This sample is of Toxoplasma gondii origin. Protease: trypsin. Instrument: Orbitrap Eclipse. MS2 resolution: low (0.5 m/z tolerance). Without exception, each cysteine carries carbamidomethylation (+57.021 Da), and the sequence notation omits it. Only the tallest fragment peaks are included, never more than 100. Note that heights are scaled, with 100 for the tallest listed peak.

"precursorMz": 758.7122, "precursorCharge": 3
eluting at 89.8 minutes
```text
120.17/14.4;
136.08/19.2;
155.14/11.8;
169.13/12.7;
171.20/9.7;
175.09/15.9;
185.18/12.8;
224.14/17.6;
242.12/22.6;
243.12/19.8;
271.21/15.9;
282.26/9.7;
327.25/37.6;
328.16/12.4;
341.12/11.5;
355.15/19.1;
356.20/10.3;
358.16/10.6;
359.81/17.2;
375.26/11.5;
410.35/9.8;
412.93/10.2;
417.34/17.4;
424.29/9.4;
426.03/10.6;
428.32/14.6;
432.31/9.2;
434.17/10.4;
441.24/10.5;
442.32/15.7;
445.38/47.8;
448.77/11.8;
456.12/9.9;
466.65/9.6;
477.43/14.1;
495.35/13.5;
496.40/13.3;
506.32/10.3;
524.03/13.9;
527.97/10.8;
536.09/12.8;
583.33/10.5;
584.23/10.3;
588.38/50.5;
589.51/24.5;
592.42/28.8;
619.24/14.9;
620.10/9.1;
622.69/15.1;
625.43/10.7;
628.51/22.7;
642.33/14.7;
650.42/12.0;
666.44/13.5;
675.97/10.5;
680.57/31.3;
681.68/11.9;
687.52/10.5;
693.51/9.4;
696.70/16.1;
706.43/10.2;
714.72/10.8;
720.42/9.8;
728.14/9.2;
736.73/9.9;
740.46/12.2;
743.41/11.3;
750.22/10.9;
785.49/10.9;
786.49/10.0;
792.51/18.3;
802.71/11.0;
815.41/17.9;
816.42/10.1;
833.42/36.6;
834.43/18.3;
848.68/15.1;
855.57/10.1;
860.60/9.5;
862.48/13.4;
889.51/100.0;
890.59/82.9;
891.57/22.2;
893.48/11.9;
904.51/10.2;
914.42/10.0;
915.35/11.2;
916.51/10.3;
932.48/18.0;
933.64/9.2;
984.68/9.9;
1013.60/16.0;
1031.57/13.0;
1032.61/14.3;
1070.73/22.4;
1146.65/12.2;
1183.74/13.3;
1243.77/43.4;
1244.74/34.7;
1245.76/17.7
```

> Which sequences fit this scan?
1. QAASTCVDVVPSGIPGFPGWTK | 99%

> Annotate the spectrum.
imm(F) 120.17, b_3 271.21, b_4 358.16, b_5-H2O 441.24, y_8 2+ 445.38, y_5 588.38, y_5 isotope 589.51, b_6 619.24, b_14 2+ 693.51, y_7 792.51, b_8-H2O 815.41, b_8 833.42, b_8 isotope 834.43, y_8 889.51, a_9 904.51, b_9-H2O 914.42, b_9 932.48, b_9 isotope 933.64, b_10 1031.57, y_11 1146.65, y_12 1243.77, y_12 isotope 1244.74

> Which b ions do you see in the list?
b3, b4, b6, b8, b9, b10 and b14.

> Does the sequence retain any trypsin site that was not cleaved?
The peptide contains none.